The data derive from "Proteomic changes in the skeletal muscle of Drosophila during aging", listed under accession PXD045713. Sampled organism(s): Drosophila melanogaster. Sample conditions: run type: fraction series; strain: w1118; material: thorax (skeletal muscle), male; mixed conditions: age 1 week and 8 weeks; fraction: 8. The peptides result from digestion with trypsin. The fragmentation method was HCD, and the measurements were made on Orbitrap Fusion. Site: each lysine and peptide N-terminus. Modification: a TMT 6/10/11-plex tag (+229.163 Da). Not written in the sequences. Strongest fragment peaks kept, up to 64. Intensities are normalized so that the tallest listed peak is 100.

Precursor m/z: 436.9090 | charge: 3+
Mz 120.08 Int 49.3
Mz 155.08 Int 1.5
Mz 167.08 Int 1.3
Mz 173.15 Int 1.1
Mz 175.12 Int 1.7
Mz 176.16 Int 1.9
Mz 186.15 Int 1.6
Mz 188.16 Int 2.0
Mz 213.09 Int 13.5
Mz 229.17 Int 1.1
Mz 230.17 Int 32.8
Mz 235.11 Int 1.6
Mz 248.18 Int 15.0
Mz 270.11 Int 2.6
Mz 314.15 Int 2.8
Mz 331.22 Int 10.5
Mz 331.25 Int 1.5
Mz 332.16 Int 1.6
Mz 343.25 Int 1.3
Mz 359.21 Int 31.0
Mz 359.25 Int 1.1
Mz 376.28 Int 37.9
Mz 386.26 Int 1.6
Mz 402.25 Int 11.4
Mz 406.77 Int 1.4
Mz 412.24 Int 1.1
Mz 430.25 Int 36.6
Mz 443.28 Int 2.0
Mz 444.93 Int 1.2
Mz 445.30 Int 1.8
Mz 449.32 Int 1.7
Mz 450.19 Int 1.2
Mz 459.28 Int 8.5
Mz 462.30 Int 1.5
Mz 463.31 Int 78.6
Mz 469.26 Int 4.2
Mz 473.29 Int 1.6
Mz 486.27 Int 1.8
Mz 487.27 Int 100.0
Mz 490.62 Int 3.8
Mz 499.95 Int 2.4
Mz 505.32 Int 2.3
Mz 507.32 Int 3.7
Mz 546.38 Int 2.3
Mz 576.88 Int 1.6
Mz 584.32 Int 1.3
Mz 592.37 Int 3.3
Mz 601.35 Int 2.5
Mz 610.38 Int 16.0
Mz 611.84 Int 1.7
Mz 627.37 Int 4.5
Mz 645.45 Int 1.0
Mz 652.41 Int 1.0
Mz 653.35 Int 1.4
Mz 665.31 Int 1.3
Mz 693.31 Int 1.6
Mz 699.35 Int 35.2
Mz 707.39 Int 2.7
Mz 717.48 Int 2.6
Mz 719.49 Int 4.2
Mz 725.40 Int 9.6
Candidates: {"EAGPDFSK": 0.90}
Formula: C53[13C]8H95N11[15N]2O18
Error: -5.8 ppm
Explained intensity: 85%
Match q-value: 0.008
From protein: Apolipophorins (apolpp, Q9V496)
Neutral mass: 1307.705 Da
Residues whose order the peaks leave open: none
Peaks accounted for: 120.08: F immonium, 155.08: GP internal, 213.09: PD internal, 230.17: cleaved tag, 235.11: FS internal, 270.11: GPD internal, 331.22: a1, 359.21: b1, 359.25: y1-NH3, 376.28: y1, 402.25: a2, 412.24: b2-H2O, 430.25: b2, 445.30: y2-H2O, 459.28: a3, 463.31: y2, 469.26: b3-H2O, 487.27: b3, 584.32: b4, 592.37: y3-H2O, 610.38: y3, 699.35: b5, 707.39: y4-H2O, 725.40: y4